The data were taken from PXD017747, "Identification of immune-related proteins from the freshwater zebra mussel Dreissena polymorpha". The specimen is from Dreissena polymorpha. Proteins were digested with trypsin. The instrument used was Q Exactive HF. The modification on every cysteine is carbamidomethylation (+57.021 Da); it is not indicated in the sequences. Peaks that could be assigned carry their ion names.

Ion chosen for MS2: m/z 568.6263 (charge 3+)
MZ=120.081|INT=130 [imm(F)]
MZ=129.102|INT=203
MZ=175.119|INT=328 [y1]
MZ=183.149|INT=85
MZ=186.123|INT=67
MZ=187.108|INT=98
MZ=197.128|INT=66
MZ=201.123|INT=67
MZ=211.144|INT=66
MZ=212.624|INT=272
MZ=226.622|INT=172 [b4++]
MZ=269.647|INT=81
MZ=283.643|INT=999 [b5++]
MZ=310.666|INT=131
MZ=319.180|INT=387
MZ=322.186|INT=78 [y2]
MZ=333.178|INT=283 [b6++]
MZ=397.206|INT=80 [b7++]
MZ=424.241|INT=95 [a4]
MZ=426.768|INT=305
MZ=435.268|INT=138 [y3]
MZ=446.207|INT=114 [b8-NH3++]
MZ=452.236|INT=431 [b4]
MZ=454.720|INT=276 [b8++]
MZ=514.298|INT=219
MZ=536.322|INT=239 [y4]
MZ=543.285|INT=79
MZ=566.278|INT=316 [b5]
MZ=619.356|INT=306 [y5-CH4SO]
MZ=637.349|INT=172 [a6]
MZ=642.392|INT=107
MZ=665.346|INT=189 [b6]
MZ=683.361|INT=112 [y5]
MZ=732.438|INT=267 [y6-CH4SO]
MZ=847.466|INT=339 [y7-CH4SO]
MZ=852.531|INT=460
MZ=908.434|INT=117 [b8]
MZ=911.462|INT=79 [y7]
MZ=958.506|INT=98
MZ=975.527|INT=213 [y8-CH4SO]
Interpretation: GRTHNVQDLM[Oxidation]TLFR
Conf.: 0.99
Modifications: oxidation on M10 | Mass error: -0.1 ppm | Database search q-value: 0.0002 | Neutral mass: 1702.857 Da